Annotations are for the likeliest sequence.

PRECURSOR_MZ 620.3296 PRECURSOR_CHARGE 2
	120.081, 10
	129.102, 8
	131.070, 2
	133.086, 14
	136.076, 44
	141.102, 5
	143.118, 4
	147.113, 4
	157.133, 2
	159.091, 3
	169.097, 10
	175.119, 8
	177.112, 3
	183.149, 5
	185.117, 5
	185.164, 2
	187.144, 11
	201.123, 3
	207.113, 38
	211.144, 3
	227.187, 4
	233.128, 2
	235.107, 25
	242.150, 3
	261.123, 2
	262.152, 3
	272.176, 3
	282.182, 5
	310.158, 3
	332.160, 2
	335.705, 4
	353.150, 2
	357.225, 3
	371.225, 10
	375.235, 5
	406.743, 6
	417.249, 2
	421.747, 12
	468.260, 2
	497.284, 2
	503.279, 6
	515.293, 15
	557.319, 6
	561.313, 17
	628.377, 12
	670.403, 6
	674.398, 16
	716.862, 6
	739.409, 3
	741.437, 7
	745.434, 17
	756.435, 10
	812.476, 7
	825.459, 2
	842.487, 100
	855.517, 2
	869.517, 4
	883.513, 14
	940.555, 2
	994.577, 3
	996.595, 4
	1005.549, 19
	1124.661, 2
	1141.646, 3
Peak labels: [(175.119, "y1"), (262.152, "y2"), (375.235, "y3"), (561.313, "y4"), (674.398, "y5"), (745.434, "y6"), (842.487, "y7"), (421.747, "y7^2"), (1005.549, "y8"), (503.279, "y8^2"), (235.107, "b2"), (357.225, "y3-H2O"), (825.459, "y7-NH3"), (207.113, "a2"), (141.102, "internal PA-CO"), (169.097, "internal PA"), (201.123, "internal LS"), (233.128, "internal YP-CO"), (261.123, "internal YP"), (282.182, "internal PAI"), (332.160, "internal YPA"), (468.260, "internal PAIW"), (120.081, "immonium F"), (136.076, "immonium Y"), (159.091, "immonium W")]
Top hit: SFYPAIWLSR [secure, 99%]
Modifications: none; Monoisotopic mass: 1238.6448 Da; Explained intensity: 63%; Backbone bonds with an ion: 8 of 9; Organism: Drosophila melanogaster; Precursor neutral mass: 1238.645 Da

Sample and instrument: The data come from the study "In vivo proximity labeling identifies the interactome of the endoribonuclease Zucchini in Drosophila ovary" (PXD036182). Species sampled: Drosophila melanogaster. Experimental condition: material: ovary; extract: streptavidin-enriched biotinylated peptides. Cleaved with trypsin. Note that the data were acquired on Orbitrap Eclipse with HCD fragmentation.